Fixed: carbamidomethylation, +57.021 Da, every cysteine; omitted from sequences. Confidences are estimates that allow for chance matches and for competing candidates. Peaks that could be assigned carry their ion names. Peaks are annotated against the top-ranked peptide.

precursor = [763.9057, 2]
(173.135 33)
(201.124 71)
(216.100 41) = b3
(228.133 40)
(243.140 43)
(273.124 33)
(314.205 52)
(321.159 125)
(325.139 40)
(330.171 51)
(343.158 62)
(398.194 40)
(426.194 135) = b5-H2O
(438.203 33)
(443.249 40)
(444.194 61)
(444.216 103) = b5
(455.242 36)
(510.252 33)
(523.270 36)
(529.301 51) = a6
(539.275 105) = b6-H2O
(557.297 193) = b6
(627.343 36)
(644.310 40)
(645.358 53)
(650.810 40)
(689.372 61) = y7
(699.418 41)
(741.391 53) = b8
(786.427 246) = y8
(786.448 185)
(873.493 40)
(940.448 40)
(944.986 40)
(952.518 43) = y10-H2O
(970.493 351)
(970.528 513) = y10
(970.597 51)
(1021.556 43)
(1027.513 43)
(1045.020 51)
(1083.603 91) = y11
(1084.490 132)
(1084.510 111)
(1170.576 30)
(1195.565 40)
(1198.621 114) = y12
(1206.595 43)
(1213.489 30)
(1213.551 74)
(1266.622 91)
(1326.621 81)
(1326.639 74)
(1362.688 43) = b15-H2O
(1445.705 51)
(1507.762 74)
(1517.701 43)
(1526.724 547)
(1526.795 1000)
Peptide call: TGGLDLPSPPSGTSLK, 90%
Chemical formula: C66H111N17O24
Monoisotopic mass: 1525.7988 Da
Precursor error: -1.3 ppm
Matched intensity: 29%
Backbone bonds with an ion: 6 of 15
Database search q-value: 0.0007
From protein: Procollagen C-endopeptidase enhancer 1 (Pcolce, Q61398)
Position in protein: 389-404

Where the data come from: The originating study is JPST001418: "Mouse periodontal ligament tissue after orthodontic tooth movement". Species sampled: Mus musculus. The sample: strain: C57BL/6J; material: periodontal ligament, distal side (tension); treatment: orthodontic tooth movement (Ni-Ti coil spring, 25 gf); time: 14 days. Peptides were produced with trypsin as the protease. Run on TripleTOF 5600.